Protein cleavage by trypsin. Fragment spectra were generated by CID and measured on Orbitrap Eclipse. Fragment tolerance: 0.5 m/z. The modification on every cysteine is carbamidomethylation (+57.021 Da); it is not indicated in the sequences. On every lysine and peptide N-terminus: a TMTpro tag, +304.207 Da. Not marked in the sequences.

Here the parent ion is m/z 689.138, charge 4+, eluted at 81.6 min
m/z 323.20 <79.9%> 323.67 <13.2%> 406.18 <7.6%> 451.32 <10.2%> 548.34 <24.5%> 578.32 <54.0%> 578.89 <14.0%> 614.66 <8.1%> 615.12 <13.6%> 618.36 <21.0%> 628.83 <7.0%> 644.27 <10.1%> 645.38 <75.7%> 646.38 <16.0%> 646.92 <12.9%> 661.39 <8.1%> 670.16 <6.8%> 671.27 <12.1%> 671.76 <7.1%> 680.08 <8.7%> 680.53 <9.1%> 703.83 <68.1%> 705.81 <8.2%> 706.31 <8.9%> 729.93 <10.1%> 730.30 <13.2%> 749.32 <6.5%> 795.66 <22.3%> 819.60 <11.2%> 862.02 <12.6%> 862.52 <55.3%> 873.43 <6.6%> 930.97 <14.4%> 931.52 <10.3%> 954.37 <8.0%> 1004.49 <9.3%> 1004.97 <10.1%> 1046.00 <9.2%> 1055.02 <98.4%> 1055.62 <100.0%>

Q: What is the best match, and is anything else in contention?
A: {"VDFGKPSASTFDFTPPK": "secure, 99%"}

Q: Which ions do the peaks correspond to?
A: 1055.02 = b14²⁺, 323.20 = y3²⁺, 645.38 = y3, 578.32 = b5²⁺ or y7²⁺, 548.34 = y2, 646.38 = y3+i, 930.97 = b12²⁺, 451.32 = y1, 1004.97 = b13²⁺, 1046.00 = b14-H2O²⁺, 705.81 = b8²⁺, 628.83 = y8²⁺, 873.43 = b11²⁺, 749.32 = b9²⁺

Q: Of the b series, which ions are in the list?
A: b8, b9, b11, b12, b13 and b14.

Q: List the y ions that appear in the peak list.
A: y1, y2, y3 and y8.

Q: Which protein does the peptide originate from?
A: MucB/RseB N-terminal domain-containing protein (KY5_4729, A0A291QE18), residues 282 to 298.